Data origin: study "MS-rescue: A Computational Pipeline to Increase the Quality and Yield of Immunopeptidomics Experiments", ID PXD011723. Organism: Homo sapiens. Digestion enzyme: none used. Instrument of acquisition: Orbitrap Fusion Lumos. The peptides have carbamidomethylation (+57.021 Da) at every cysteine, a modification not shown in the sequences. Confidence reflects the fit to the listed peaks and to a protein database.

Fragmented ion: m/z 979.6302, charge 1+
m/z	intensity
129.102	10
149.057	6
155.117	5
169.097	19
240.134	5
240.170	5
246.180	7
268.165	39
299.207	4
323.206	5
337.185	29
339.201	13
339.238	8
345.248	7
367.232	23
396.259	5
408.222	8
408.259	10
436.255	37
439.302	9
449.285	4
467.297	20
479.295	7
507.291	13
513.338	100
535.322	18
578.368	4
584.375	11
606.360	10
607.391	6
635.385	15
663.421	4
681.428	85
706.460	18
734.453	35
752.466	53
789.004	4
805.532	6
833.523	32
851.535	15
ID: KVAPAPAVVK (99%)
Theoretical neutral mass: 978.6226 Da; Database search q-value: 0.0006; From protein: Large ribosomal subunit protein eL8 (RPL7A, P62424); Position in protein: 11-20; Observed mass: 978.623 Da; Residues the ladder does not order: P6-A7
Ions assigned: 513.338 (y5); 681.428 (y7); 752.466 (y8); 268.165 (internal VAP); 436.255 (internal PAPAV); 734.453 (b8); 833.523 (b9); 337.185 (internal APAP); 367.232 (internal PAVV); 467.297 (b5); 169.097 (internal AP); 706.460 (a8); 535.322 (internal PAPAVV); 851.535 (y9); 635.385 (b7); 339.201 (internal VAPA); 584.375 (y6); 129.102 (y1-H2O); 439.302 (a5); 345.248 (y3); 246.180 (y2); 805.532 (a9); 607.391 (a7); 240.134 (internal APA); 396.259 (b4); 449.285 (b5-H2O); 299.207 (b3)